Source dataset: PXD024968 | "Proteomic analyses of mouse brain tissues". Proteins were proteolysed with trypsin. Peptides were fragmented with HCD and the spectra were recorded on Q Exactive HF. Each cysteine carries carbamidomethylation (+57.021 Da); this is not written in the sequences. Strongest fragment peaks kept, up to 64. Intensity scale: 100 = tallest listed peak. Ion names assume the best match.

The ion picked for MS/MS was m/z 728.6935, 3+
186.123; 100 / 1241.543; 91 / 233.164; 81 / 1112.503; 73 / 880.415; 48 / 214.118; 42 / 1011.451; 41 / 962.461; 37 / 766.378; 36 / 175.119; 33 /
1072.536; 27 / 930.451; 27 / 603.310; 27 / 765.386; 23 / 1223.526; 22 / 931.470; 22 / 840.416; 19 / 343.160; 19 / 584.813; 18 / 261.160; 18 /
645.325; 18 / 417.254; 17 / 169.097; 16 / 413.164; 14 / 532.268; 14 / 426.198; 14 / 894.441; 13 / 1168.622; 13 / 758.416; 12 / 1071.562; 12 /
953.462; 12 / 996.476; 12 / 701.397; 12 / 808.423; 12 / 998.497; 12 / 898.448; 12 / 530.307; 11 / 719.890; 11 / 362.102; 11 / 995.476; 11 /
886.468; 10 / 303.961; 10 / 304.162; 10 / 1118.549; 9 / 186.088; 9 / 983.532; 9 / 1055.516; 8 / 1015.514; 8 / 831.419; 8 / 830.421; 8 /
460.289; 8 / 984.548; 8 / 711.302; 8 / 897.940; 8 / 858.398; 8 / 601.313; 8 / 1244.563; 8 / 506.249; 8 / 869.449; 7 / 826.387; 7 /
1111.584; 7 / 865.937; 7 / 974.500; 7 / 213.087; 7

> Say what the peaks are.
y1 +R: 175.119
y4 +ATL: 460.289
y5++ +M[Oxidation]: 304.162
y7 +GT: 765.386
y8 +E: 894.441
y9 +T: 995.476
y15++: 840.416
y16++ +D: 897.940
y17++ +E: 962.461
b2 +FI: 261.160
b9: 1118.549
y3-H2O++: 186.123
y7-CH4SO: 701.397
y15-CH4SO++: 808.423
y15-H2O++: 831.419
y16-CH4SO++: 865.937
y17-H2O++: 953.462
b18-H2O++: 996.476
a2: 233.164
y16++ 13C: 898.448

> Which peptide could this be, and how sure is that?
FIEDLRSQEATEGTM[Oxidation]ATLR [very strong]
Probably co-isolated: NVETMNYADIER, 2+, precursor 727.83. Ions: b2 214.118, b3 343.160, y5 603.310, y6 766.378, y7 880.415, y8 1011.451, y9 1112.503, y10 1241.543